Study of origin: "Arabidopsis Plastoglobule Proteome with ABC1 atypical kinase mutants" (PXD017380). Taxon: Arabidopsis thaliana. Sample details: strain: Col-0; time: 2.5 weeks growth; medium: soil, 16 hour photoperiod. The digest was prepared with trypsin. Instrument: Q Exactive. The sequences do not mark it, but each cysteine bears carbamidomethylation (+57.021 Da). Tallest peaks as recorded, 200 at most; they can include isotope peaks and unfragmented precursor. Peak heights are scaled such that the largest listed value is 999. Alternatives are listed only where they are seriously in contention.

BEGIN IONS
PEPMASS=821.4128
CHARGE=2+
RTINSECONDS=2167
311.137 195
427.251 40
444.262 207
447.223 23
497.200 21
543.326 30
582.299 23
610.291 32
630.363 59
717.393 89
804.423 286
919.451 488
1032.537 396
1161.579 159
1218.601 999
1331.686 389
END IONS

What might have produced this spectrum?
#1 YFIGEIDSSSVPATR | high, 99%

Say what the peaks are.
b2: 311.137
y4: 444.262
FIGE internal: 447.223
y5: 543.326
a5: 582.299
b5: 610.291
y6: 630.363
y7: 717.393
y8: 804.423
y9: 919.451
y10: 1032.537
y11: 1161.579
y12: 1218.601
y13: 1331.686

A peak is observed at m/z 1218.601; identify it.
The peak at m/z 1218.601 is y12: the last 12 residues (GEIDSSSVPATR), charge 1+.

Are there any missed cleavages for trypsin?
Missed cleavages: none.

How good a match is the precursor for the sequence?
A theoretical m/z of 821.4096 puts the error at +3.9 ppm.

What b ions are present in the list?
b2 and b5.